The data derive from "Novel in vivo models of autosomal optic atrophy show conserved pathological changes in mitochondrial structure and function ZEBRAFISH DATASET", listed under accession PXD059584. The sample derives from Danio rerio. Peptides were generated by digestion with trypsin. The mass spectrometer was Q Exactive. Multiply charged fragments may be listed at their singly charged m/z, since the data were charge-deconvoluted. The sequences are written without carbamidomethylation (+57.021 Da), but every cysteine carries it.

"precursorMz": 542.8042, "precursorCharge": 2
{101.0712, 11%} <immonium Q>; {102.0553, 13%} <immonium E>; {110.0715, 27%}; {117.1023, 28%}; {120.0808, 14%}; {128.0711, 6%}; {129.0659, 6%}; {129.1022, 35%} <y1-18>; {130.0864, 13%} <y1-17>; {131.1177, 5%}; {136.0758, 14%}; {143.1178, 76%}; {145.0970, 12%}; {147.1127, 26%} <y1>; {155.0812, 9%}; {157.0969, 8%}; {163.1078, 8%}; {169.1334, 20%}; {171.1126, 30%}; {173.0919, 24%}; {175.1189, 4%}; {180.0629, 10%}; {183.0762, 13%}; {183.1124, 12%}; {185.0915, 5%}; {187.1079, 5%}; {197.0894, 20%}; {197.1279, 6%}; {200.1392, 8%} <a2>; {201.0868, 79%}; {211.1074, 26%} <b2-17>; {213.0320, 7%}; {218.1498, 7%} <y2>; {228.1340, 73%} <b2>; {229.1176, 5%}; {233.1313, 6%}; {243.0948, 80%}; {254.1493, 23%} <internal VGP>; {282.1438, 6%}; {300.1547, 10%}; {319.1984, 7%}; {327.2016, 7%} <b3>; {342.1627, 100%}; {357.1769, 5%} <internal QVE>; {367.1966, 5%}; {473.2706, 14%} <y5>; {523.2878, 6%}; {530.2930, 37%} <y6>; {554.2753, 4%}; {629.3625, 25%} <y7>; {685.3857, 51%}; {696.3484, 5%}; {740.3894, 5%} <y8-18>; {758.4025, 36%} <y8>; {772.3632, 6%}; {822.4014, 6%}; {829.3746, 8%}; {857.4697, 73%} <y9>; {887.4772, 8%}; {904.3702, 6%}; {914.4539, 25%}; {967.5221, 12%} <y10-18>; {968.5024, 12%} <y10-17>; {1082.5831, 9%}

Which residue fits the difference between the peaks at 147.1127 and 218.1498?
The gap is 71.0371, which matches alanine (A), residue mass 71.0371.

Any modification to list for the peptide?
Modifications to report: none.

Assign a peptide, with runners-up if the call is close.
VQVEVGPSAAK - 99%